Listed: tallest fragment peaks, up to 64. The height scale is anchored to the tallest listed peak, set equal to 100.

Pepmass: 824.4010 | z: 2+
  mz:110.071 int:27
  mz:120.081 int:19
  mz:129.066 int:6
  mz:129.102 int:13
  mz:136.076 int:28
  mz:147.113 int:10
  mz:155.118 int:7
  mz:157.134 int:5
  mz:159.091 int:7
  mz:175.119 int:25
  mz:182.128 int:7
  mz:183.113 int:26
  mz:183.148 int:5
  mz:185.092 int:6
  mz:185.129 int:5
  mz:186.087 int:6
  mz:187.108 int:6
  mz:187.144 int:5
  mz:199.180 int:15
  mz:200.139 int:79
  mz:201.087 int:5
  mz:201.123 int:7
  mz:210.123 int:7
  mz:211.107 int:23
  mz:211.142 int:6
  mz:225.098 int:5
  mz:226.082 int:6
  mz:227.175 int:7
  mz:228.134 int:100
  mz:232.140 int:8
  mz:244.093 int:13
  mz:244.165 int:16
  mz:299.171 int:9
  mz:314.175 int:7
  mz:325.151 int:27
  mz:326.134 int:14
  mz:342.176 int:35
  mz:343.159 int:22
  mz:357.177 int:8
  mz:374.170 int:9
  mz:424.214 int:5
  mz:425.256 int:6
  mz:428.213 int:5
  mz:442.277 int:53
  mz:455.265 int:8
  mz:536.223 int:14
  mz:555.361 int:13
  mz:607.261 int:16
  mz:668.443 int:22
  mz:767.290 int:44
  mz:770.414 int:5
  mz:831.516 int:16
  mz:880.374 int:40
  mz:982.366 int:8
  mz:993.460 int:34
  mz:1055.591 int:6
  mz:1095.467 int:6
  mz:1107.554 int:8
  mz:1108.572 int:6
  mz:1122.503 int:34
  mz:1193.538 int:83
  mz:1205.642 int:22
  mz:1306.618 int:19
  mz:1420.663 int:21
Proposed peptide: NLNIAELLC[Carbamidomethyl]ASC[Carbamidomethyl]NR
Match confidence: 99%
Modified residues: carbamidomethylation on C9 and carbamidomethylation on C12
Molecular formula: C66H114N22O23S2
Precursor error: +0.4 ppm
Backbone bonds with an ion: 10 of 13
Measured neutral mass: 1646.787 Da
Order not shown by the fragments: N1-L2, S11-N13
Fragment matches:
  228.13 b2
  1193.54 y10
  200.14 a2
  767.29 y6
  880.37 y7
  342.18 b3
  993.46 y8
  1122.50 y9
  325.15 b3-NH3
  175.12 y1
  211.11 b2-NH3
  1420.66 y12
  1306.62 y11
  607.26 y5
  199.18 internal LL-CO
  536.22 y4
  299.17 internal NIA
  455.27 b4
  227.18 internal LL
  210.12 b2-H2O
  185.13 internal IA
  428.21 internal NIAE
  157.13 internal IA-CO
  201.09 internal AE

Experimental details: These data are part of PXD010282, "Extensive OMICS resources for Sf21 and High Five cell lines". Species in the dataset: Spodoptera frugiperda and Trichoplusia ni. The sample: strain: Sf21; material: cells; extract: tryptic peptides, high pH reversed-phase prefractionated; method: MaxQuant Andromeda peak list, HCD FTMS. The protein sample was treated with trypsin for digestion. These are deconvoluted peaks, so an ion of higher charge, the precursor included, can appear at its 1+ m/z.